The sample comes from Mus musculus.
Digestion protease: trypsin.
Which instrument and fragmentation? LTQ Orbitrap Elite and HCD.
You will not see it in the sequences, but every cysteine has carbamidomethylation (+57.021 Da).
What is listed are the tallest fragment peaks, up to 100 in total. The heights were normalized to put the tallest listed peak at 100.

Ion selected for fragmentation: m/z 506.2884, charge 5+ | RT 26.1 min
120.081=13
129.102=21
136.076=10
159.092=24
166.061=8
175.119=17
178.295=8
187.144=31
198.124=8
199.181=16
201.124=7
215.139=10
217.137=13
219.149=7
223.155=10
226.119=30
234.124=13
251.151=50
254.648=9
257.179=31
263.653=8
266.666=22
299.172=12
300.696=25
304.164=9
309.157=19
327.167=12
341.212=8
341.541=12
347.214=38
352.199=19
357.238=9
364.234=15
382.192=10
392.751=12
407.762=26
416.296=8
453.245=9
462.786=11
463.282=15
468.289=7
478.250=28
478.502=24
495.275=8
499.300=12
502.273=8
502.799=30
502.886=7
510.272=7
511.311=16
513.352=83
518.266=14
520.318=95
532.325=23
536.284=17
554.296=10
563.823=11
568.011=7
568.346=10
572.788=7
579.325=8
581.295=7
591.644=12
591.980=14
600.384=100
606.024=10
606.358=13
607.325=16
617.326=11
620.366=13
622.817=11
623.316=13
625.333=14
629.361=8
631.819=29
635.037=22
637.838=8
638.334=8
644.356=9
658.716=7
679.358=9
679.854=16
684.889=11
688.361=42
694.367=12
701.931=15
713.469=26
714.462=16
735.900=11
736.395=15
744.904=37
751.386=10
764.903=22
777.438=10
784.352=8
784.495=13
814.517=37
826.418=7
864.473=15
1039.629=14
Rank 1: TLHTTASNWLHLIPQTLSPLKR 99%
PTMs: none
Explained intensity: 66%
From protein: Cytoplasmic dynein 1 heavy chain 1 (Dync1h1, Q9JHU4)
Observed mass: 2526.406 Da
Interpreted peaks: y1 175.119 | y3 416.296 | y4 513.352 | y4²⁺ 257.179 | y5 600.384 | y5²⁺ 300.696 | y6 713.469 | y6²⁺ 357.238 | y7 814.517 | y7²⁺ 407.762 | y9 1039.629 | y9²⁺ 520.318 | y9³⁺ 347.214 | y12²⁺ 701.931 | y12³⁺ 468.289 | y14³⁺ 568.011 | y15³⁺ 606.024 | y16³⁺ 635.037 | y17³⁺ 658.716 | b2 215.139 | b3 352.199 | b4 453.245 | b5 554.296 | b6 625.333 | b11²⁺ 631.819 | b12²⁺ 688.361 | b13²⁺ 744.904 | y8-H2O²⁺ 462.786 | y8-NH3²⁺ 463.282 | y9-H2O²⁺ 511.311 | y10-NH3²⁺ 568.346 | b5-H2O 536.284 | b6-H2O 607.325 | b6-H2O²⁺ 304.164 | b11-H2O²⁺ 622.817 | b12-H2O²⁺ 679.358 | b12-NH3²⁺ 679.854 | b13-H2O²⁺ 735.900 | b13-NH3²⁺ 736.395 | a2 187.144 | prec-NH3⁵⁺ 502.886 | internal PQ-CO 198.124 | internal LS 201.124 | internal LH-CO 223.155 | internal PQ 226.119 | internal LH 251.151 | internal PQT-H2O 309.157 | internal PQT 327.167 | internal LHL 364.234 | Imm-W 159.092 | y15³⁺ 13C 606.358 | b11-H2O²⁺ 13C 623.316